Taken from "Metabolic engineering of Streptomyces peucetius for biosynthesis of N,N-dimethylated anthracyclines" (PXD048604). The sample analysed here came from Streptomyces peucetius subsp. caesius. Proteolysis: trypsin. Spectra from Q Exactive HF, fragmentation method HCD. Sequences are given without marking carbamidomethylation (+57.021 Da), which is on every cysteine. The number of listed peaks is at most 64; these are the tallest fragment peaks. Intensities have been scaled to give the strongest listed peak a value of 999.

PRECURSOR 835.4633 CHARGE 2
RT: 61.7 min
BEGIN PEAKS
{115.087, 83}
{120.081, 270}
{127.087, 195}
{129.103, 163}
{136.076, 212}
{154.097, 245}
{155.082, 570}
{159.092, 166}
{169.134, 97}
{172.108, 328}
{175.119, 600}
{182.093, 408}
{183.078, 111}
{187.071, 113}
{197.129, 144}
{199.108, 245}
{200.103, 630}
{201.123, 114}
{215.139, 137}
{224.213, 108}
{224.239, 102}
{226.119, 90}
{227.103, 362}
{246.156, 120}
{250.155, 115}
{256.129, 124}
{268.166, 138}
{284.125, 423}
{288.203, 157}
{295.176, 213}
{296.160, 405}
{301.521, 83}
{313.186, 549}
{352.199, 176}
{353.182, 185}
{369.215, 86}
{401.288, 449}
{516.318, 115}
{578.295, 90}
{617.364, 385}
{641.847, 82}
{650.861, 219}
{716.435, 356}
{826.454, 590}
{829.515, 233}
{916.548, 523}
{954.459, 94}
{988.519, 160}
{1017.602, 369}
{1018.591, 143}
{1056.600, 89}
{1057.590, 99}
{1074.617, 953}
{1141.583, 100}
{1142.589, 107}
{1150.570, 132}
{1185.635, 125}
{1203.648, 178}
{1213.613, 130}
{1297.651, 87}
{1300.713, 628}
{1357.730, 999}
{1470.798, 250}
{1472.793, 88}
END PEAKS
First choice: QALGPEGTSLVTDILR, 0.99
Bonds covered: 14 of 15; Order not shown by the fragments: Q1-A2
Fragment matches:
BEGIN PEAKS
{115.087, 83} [?]
{120.081, 270} [?]
{127.087, 195} [GP-CO internal]
{129.103, 163} [?]
{136.076, 212} [?]
{154.097, 245} [?]
{155.082, 570} [GP internal]
{159.092, 166} [?]
{169.134, 97} [?]
{172.108, 328} [a2]
{175.119, 600} [y1]
{182.093, 408} [b2-H2O]
{183.078, 111} [b2-NH3]
{187.071, 113} [EG internal]
{197.129, 144} [?]
{199.108, 245} [PE-CO internal]
{200.103, 630} [b2]
{201.123, 114} [SL internal]
{215.139, 137} [?]
{224.213, 108} [?]
{224.239, 102} [?]
{226.119, 90} [?]
{227.103, 362} [PE internal]
{246.156, 120} [?]
{250.155, 115} [?]
{256.129, 124} [?]
{268.166, 138} [LGP internal]
{284.125, 423} [GPE internal]
{288.203, 157} [y2]
{295.176, 213} [b3-H2O]
{296.160, 405} [b3-NH3]
{301.521, 83} [?]
{313.186, 549} [b3]
{352.199, 176} [b4-H2O]
{353.182, 185} [b4-NH3]
{369.215, 86} [?]
{401.288, 449} [y3]
{516.318, 115} [y4]
{578.295, 90} [b6-H2O]
{617.364, 385} [y5]
{641.847, 82} [y12-H2O++]
{650.861, 219} [y12++]
{716.435, 356} [y6]
{826.454, 590} [precursor-H2O++]
{829.515, 233} [y7]
{916.548, 523} [y8]
{954.459, 94} [?]
{988.519, 160} [?]
{1017.602, 369} [y9]
{1018.591, 143} [?]
{1056.600, 89} [y10-H2O]
{1057.590, 99} [y10-NH3]
{1074.617, 953} [y10]
{1141.583, 100} [?]
{1142.589, 107} [?]
{1150.570, 132} [?]
{1185.635, 125} [?]
{1203.648, 178} [y11]
{1213.613, 130} [?]
{1297.651, 87} [?]
{1300.713, 628} [y12]
{1357.730, 999} [y13]
{1470.798, 250} [?]
{1472.793, 88} [?]
END PEAKS